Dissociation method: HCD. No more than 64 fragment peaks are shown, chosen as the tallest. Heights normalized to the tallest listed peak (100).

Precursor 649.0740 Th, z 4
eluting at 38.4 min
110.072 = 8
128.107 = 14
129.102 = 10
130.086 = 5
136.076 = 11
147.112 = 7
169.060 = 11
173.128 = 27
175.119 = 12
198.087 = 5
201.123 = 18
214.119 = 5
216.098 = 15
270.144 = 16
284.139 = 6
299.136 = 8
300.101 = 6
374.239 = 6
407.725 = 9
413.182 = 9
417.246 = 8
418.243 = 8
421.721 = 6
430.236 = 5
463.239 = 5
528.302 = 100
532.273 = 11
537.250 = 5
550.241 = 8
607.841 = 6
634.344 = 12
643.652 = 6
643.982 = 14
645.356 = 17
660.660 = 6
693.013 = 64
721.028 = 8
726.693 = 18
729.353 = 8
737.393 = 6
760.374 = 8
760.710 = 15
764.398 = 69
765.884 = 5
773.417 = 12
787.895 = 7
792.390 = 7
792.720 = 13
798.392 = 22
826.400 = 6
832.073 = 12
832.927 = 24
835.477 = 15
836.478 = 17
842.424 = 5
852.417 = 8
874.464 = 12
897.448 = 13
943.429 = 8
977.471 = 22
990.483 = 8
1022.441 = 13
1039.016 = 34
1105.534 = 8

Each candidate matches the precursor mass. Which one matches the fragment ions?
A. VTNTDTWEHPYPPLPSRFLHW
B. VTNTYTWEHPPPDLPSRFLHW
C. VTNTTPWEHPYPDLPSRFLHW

(C)

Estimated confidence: 90%
Peak annotations: 528.302 [y8++] | 634.344 [y10++] | 764.398 [y12++] | 832.927 [y13++] | 897.448 [y14++] | 990.483 [y15++] | 660.660 [y15+++] | 1039.016 [y16++] | 693.013 [y16+++] | 726.693 [y17+++] | 760.374 [y18+++] | 798.392 [y19+++] | 832.073 [y20+++] | 201.123 [b2] | 826.400 [b14++] | 463.239 [y7-NH3++] | 173.128 [a2] | 198.087 [int. TN-H2O] | 216.098 [int. TN] | 284.139 [int. PW] | 413.182 [int. PWE] | 550.241 [int. PWEH] | 110.072 [immonium H] | 136.076 [immonium Y] | 760.710 [y18+++ M+1]